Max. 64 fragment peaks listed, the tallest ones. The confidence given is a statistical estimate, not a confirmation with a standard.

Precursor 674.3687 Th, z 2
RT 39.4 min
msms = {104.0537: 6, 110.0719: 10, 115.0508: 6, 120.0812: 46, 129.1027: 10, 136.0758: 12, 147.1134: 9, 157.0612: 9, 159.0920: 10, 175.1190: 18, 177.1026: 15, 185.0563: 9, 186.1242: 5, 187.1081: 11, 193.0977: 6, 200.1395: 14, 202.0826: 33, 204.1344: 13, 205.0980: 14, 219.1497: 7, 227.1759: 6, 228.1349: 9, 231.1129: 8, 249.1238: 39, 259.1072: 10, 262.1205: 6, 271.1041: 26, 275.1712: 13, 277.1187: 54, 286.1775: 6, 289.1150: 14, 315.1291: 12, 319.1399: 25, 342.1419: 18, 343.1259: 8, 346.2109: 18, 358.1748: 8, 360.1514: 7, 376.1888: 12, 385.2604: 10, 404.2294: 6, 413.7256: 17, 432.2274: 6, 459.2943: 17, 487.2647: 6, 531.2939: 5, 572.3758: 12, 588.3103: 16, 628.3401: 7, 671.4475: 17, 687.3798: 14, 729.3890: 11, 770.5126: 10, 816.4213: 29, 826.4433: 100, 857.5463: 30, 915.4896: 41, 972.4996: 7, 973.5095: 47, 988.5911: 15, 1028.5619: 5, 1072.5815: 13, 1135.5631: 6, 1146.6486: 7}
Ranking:
  SNSAMSVVILAAGK | 99%
Mods: none
Elemental formula: C57H102N16O19S
Precursor error: +0.0 ppm
Cleavages seen: 12 of 13
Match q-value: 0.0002
Neutral mass: 1346.723 Da
Matched peaks:
imm(M): 104.0537
y1-H2O: 129.1027
y1: 147.1134
b2-NH3: 185.0563
y2-H2O: 186.1242
y2-NH3: 187.1081
b2: 202.0826
y2: 204.1344
b3-H2O: 271.1041
y3: 275.1712
internal SVV: 286.1775
b3: 289.1150
b4-H2O: 342.1419
b4-NH3: 343.1259
y4: 346.2109
b4: 360.1514
y5: 459.2943
y6: 572.3758
y7: 671.4475
y8: 770.5126
y9: 857.5463
y10: 988.5911
y12: 1146.6486

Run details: The sample was digested using trypsin. Instrument: Q Exactive.